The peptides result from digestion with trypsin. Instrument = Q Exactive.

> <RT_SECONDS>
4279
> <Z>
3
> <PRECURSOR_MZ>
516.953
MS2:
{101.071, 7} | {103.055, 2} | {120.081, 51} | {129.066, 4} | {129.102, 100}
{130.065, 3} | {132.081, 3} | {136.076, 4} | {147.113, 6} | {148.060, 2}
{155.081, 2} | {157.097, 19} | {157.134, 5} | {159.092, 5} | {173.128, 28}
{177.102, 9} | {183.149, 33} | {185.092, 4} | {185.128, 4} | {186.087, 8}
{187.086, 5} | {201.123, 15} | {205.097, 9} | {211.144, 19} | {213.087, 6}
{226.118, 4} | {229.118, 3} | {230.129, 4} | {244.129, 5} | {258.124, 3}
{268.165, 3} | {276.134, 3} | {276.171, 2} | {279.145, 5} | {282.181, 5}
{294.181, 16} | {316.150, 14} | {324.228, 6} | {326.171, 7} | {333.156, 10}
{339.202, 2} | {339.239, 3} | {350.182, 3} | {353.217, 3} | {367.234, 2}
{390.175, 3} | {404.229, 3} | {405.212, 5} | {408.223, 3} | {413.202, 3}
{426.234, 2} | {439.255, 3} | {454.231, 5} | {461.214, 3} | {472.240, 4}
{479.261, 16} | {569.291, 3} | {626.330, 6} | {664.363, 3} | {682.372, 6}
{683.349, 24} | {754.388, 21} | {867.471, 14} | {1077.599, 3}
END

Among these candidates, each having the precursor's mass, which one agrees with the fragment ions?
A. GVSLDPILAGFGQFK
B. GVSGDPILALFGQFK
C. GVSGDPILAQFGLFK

A, namely GVSLDPILAGFGQFK.

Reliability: firm, 99%
Assigned peaks: 101.071: Imm-Q, 120.081: Imm-F, 129.066: int. AG, 129.102: a2, 147.113: y1, 157.097: b2, 157.134: int. LA-CO, 173.128: int. SL-CO, 177.102: int. GF-CO, 183.149: int. PI-CO, 185.092: int. DP-CO, 185.128: int. LA, 186.087: int. GQ, 201.123: int. SL, 205.097: int. GF, 211.144: int. PI, 213.087: int. DP, 226.118: b3-H2O, 229.118: int. LD, 244.129: b3, 276.134: int. QF, 276.171: y2-H2O, 294.181: y2, 316.150: int. SLD, 324.228: int. PIL, 326.171: int. LDP, 333.156: int. FGQ, 339.202: b4-H2O, 390.175: int. GFGQ, 404.229: y3-H2O, 405.212: y3-NH3, 413.202: int. SLDP, 439.255: int. LDPI, 454.231: b5-H2O, 472.240: b5, 479.261: y4, 569.291: b6, 626.330: y5, 664.363: b7-H2O, 682.372: b7, 683.349: y6, 754.388: y7, 867.471: y8, 1077.599: y10